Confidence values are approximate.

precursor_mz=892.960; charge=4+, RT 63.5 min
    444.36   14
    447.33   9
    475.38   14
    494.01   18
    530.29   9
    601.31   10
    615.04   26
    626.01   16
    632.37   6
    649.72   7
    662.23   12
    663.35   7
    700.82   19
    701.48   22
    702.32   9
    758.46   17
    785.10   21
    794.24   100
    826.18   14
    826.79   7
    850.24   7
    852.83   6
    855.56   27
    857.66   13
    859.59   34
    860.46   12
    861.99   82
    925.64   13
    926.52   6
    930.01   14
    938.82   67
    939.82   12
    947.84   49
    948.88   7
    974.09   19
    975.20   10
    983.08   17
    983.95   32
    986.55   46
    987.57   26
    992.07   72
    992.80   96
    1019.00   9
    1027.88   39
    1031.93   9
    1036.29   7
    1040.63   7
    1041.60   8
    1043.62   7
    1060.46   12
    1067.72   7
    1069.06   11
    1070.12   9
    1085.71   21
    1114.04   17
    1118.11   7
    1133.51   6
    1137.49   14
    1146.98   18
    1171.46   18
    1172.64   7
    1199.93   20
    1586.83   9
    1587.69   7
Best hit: (+229.16)-SASPEWVGQGDGDAPPVVTASAADVELANTK(+229.16)A (fairly high)
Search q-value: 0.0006 | Protein: Uncharacterized protein (PECAL_5P07010, A0A8J2SYY7) | Protein positions: 271-302 | Species: Pelagomonas calceolata | Precursor neutral mass: 3567.811 Da
Peak assignments: 444.36 b6^2 | 447.33 y2 | 475.38 b3 | 494.01 b7^2 | 530.29 y3-H2O | 615.04 b10^2 | 662.23 y4 | 663.35 y4 13C | 701.48 b5 | 702.32 b5 13C | 983.08 y18-H2O^2 | 986.55 b7 | 987.57 b7 13C | 992.07 y18^2 | 1027.88 y19^2 | 1040.63 b19^2 | 1043.62 b8 | 1114.04 y21^2 | 1171.46 y22^2 or b9 | 1199.93 y23^2 | 1586.83 b14 | 1587.69 b14 13C

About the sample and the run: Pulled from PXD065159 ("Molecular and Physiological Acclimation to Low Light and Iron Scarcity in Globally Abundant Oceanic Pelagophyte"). This one is from Pelagomonas calceolata. Sample details: strain: CCMP1756; material: cells; medium: Aquil synthetic seawater; mixed conditions: iron replete, deplete and resupply at high and low light, day and night, plus pooled reference; fraction: 4. Digestion protease: trypsin. Mass spectrometer: LTQ Orbitrap Velos. Fragmentation method: CID. Low-resolution MS/MS; allow 0.5 m/z on fragment masses.